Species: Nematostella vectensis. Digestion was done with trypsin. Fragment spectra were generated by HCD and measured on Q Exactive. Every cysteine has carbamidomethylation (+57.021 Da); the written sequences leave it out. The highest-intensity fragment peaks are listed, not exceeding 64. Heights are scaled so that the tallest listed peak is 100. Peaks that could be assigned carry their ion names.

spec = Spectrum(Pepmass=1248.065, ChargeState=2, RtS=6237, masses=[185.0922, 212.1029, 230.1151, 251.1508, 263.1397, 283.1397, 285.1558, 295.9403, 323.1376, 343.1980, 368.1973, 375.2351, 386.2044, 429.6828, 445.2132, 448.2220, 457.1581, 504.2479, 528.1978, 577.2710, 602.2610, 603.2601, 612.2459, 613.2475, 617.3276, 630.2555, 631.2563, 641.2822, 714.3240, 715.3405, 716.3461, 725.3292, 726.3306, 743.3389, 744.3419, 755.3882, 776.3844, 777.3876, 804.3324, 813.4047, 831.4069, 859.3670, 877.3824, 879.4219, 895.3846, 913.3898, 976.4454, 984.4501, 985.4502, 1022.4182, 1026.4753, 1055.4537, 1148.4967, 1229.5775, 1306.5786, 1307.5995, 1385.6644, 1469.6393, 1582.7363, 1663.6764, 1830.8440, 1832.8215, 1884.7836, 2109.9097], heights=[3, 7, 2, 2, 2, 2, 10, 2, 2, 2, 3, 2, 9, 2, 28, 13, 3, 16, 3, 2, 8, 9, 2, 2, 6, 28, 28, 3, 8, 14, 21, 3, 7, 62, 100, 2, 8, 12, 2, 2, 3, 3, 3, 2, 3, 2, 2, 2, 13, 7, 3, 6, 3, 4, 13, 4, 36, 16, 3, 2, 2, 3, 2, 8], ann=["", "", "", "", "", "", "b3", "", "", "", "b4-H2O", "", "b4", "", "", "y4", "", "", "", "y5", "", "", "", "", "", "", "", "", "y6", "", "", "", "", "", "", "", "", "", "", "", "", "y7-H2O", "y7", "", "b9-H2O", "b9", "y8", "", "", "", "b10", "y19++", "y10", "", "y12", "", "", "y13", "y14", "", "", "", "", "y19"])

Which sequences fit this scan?
VGQTPEDDAIYGTGDVYHEPNAF, probability 99%

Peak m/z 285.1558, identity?
The ion b3 gives the peak at m/z 285.1558; it corresponds to the first 3 residues (VGQ), charge 1+.

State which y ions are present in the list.
y4, y5, y6, y7, y8, y10, y12, y13, y14 and y19.